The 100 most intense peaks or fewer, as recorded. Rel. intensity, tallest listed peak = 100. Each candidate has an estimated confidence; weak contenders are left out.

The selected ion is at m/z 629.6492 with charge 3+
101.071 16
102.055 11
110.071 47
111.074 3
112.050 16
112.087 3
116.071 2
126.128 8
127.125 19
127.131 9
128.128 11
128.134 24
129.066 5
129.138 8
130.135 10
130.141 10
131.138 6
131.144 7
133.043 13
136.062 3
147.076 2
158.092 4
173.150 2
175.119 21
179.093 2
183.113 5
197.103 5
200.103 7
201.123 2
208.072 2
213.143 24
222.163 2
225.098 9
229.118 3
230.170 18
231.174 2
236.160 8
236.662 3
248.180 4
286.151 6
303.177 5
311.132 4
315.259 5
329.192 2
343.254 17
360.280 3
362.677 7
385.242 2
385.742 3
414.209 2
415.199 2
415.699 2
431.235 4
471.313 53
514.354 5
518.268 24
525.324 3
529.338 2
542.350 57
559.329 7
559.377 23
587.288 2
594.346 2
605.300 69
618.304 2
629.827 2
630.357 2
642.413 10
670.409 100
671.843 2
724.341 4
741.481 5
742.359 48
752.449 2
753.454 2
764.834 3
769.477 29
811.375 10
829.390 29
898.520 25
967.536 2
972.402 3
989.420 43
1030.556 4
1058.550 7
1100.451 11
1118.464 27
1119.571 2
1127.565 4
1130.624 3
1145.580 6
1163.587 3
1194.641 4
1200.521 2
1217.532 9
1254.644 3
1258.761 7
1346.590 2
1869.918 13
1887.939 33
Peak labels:
175.119: y1 +R
303.177: y2 +Q
431.235: y3 +Q
518.268: y4 +S
605.300: y5 +S
742.359: y6 +H
829.390: y7 +S
415.199: y7++
989.420: y8 +C(+57.02)
1118.464: y9 +E
1217.532: y10 +V
343.254: b1 +(+229.16)-L
471.313: b2 +Q
542.350: b3 +A
670.409: b4 +Q
769.477: b5 +V
898.520: b6 +E
1058.550: b7 +C(+57.02)
1145.580: b8 +S
158.092: y1-NH3
286.151: y2-NH3
414.209: y3-NH3
587.288: y5-H2O
724.341: y6-H2O
362.677: y6-H2O++
811.375: y7-H2O
972.402: y8-NH3
1100.451: y9-H2O
525.324: b3-NH3
752.449: b5-NH3
1127.565: b8-H2O
315.259: a1
514.354: a3
642.413: a4
741.481: a5
1030.556: a7
197.103: int. SH-CO
200.103: int. QA
201.123: int. VE-CO
225.098: int. SH
229.118: int. VE
101.071: imm(Q)
102.055: imm(E)
110.071: imm(H)
112.087: imm(R-NH3)
133.043: imm(C(cam))
230.170: tag ion
126.128: tag reporter
127.125: tag reporter
127.131: tag reporter
128.128: tag reporter
128.134: tag reporter
129.138: tag reporter
130.135: tag reporter
130.141: tag reporter
131.138: tag reporter
131.144: tag reporter
111.074: imm(H) M+1
231.174: tag ion M+1
415.699: y7++ M+1
Candidate: (+229.16)-LQAQVEC(+57.02)SHSSQQR
Confidence in the match: 99%
Modified residues: a TMT 6/10/11-plex tag on the N-terminus and carbamidomethylation on C7
Molecular formula: C73[13C]4H128N25[15N]O27S
Calculated monoisotopic mass: 1885.9267 Da
Precursor error: -0.5 ppm
Backbone bonds with an ion: 13 of 13
Protein's organism: Homo sapiens
Measured neutral mass: 1885.926 Da
Order not fixed by the main ion series: none

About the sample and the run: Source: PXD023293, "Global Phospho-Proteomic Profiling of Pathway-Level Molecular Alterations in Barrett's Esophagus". The specimen is from Homo sapiens. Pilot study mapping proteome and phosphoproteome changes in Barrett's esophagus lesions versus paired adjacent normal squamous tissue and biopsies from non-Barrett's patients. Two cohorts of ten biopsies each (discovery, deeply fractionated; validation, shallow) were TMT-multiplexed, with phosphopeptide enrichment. The protease here was trypsin. Instrument of acquisition: Q Exactive HF-X. Fragments with a clear isotope pattern were recalculated as singly charged ions.